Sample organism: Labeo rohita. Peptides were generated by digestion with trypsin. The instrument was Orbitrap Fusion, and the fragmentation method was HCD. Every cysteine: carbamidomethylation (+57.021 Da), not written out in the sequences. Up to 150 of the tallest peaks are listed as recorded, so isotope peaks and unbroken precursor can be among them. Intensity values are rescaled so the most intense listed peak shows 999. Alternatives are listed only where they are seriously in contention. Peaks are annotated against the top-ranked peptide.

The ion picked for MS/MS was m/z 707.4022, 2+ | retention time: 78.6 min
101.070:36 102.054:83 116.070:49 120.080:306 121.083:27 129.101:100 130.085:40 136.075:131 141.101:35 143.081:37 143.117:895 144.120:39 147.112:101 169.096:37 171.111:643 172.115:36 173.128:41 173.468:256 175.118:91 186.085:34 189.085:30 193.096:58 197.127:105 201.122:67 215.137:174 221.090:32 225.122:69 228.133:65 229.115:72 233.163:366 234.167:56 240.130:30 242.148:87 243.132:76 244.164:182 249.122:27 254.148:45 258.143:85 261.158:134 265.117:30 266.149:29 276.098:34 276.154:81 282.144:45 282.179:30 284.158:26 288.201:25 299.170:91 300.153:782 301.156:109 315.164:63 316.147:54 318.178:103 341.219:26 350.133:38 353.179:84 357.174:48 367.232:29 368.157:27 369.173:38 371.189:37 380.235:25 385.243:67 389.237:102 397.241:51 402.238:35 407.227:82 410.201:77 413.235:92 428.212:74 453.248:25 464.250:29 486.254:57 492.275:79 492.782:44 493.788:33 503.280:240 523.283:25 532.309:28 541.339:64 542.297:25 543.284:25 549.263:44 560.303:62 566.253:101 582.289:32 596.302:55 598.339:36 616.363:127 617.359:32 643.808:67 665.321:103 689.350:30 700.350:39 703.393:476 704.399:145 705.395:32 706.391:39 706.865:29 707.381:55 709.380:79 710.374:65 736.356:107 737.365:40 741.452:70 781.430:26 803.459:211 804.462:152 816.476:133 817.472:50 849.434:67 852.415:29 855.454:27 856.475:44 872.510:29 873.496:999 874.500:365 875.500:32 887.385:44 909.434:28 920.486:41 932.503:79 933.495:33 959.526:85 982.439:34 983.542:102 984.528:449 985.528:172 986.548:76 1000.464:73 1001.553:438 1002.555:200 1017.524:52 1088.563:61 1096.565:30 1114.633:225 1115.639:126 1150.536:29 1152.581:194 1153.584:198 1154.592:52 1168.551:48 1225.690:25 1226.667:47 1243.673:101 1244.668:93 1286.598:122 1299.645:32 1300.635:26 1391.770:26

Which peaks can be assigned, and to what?
101.070 = Imm-Q, 102.054 = Imm-E, 129.101 = y1-H2O, 130.085 = y1-NH3, 143.117 = a2, 144.120 = a2 isotope, 147.112 = y1, 171.111 = b2, 172.115 = b2 isotope, 173.128 = internal-IS-CO, 186.085 = internal-QG, 201.122 = internal-IS, 215.137 = internal-IE-CO, 225.122 = internal-IE-H2O, 228.133 = internal-LN, 242.148 = internal-IQ, 243.132 = internal-IE, 258.143 = y2-H2O, 276.154 = y2, 282.144 = b3-H2O, 299.170 = internal-IQG, 300.153 = b3, 301.156 = b3 isotope, 315.164 = internal-SLN, 353.179 = internal-EIQ-H2O, 357.174 = internal-NLE, 371.189 = internal-EIQ, 385.243 = a4, 389.237 = y3, 413.235 = b4, 428.212 = internal-EIQG, 486.254 = y4-NH3, 492.275 = y9-H2O 2+, 503.280 = y4, 523.283 = b5-H2O, 616.363 = y5, 703.393 = y6, 704.399 = y6 isotope, 816.476 = y7, 817.472 = y7 isotope, 856.475 = y8-NH3, 873.496 = y8, 874.500 = y8 isotope, 875.500 = y8 2nd isotope, 983.542 = y9-H2O, 984.528 = y9-NH3, 985.528 = y9-NH3 isotope, 1001.553 = y9, 1002.555 = y9 isotope, 1114.633 = y10, 1115.639 = y10 isotope, 1243.673 = y11, 1244.668 = y11 isotope

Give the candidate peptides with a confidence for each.
GIEIQGISLNLEK
Confidence: 99%
Probable co-eluting peptide: LFGYEPSVLYPK (2+), giving 244.164 = y2, 261.158 = b2, 318.178 = b3, 407.227 = y3, 803.459 = y7, 932.503 = y8, 1152.581 = y10, 1299.645 = y11